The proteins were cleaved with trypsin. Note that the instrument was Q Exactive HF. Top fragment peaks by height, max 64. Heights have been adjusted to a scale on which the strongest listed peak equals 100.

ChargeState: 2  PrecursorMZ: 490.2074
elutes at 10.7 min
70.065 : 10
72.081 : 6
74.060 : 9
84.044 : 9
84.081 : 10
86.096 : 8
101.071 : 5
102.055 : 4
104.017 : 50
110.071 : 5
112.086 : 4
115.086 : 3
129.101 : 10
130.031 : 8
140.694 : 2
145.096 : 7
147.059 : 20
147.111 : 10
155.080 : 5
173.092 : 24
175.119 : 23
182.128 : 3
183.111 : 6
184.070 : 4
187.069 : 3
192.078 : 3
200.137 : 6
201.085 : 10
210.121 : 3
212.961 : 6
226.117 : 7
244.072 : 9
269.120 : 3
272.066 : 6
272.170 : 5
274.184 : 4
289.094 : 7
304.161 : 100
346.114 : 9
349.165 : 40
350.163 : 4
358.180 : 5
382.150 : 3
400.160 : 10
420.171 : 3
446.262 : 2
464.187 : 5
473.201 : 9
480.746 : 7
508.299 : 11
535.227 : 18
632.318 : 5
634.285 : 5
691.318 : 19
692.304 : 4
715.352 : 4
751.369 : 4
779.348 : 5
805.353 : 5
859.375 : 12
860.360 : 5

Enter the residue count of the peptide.
The peptide has 8 residues.

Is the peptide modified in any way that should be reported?
Yes, it carries propionamide on C1 and propionamide on C7.

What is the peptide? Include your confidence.
C[+71.0371]NGVADC[+71.0371]R - 0.99

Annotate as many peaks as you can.
72.081	immonium V
112.086	immonium R-NH3
147.059	a1
175.119	y1
272.066	b2-NH3
289.094	b2
346.114	b3
349.165	y2
464.187	y3
535.227	y4
634.285	y5
691.318	y6
805.353	y7

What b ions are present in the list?
b2 and b3.

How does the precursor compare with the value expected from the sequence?
From the calculated m/z, 490.2078, an error of -0.9 ppm follows.

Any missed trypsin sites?
Zero.

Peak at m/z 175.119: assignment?
The identity of the m/z 175.119 peak is y1: the last residue (R), charge 1+.